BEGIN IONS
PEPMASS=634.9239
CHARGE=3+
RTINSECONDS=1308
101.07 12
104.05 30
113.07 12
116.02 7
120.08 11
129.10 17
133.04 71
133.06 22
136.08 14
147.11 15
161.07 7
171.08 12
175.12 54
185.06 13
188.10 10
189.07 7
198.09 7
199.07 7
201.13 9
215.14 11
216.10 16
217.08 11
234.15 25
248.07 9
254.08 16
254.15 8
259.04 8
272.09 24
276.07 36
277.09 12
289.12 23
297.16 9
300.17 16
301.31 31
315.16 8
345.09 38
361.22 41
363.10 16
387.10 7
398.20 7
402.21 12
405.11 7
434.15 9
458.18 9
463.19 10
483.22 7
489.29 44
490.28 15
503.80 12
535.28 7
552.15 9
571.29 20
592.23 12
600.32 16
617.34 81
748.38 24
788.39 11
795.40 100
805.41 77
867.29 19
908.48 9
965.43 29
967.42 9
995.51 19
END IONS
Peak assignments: y5 = 617.34, y7 = 805.41, immonium C(cam) = 133.04, y1 = 175.12, y4 = 489.29, y3 = 361.22, immonium M = 104.05, y8 = 965.43, y6 = 748.38, b7 = 867.29, y5-18(2+) = 300.17, y5-17 = 600.32, b5 = 592.23, immonium Q = 101.07, b2 = 217.08, b4 = 463.19, int(M[Oxidation]EC[Carbamidomethyl]D) = 552.15, int(EC[Carbamidomethyl]D-18) = 387.10, int(EC[Carbamidomethyl]D) = 405.11, y8(2+) = 483.22, b2-18 = 199.07
Peptide candidates:
1. N[Deamidated]TVM[Oxidation]EC[Carbamidomethyl]DAC[Carbamidomethyl]GMQQSVR: 0.55
Observed mass: 1901.750 Da

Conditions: The sample was obtained from Homo sapiens. An ex vivo human osteochondral explant model of post-traumatic osteoarthritis was used to study how injury plus inflammatory cytokines, with or without dexamethasone, affect cartilage and bone catabolism, and to find biomarkers of disease and drug response. Explants from several donors were left untreated, given dexamethasone, injured and exposed to TNF-alpha/IL-6/sIL-6R, or injured plus cytokines plus dexamethasone for 21 days. Pooled culture medium and cartilage tissue were analysed by label-free proteomics. Proteins were subjected to digestion with trypsin. Tandem mass spectra were obtained on Q Exactive HF-X by means of HCD fragmentation.